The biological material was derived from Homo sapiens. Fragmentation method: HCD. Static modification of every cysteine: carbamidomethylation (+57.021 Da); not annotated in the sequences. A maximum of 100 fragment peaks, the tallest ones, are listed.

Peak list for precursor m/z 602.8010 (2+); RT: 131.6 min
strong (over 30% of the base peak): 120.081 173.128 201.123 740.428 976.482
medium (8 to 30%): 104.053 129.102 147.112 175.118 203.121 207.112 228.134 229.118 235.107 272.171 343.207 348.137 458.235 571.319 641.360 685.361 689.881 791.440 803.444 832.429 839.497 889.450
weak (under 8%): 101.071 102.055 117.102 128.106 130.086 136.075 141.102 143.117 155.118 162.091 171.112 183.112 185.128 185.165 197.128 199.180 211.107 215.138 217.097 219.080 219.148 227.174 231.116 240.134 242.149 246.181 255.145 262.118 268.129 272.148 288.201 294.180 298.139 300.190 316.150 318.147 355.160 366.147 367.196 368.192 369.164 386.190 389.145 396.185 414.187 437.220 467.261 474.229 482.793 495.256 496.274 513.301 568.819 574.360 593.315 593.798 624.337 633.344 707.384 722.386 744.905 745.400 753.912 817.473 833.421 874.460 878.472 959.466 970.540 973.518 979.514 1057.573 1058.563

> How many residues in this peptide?
Peptide length = 11 residues.

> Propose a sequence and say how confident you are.
DLSGFNIDAPR (confidence 99%)

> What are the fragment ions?
120.081 [imm F], 175.118 [y1], 201.123 [a2], 211.107 [b2-H2O], 228.134 [int. NI], 229.118 [b2], 255.145 [y2-NH3], 262.118 [int. FN], 272.171 [y2], 298.139 [b3-H2O], 316.150 [b3], 343.207 [y3], 355.160 [b4-H2O], 458.235 [y4], 571.319 [y5], 593.798 [p-H2O++], 685.361 [y6], 832.429 [y7], 889.450 [y8], 976.482 [y9]

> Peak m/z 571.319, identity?
mz=571.319; ion=y5; description=the last 5 residues (IDAPR), charge 1+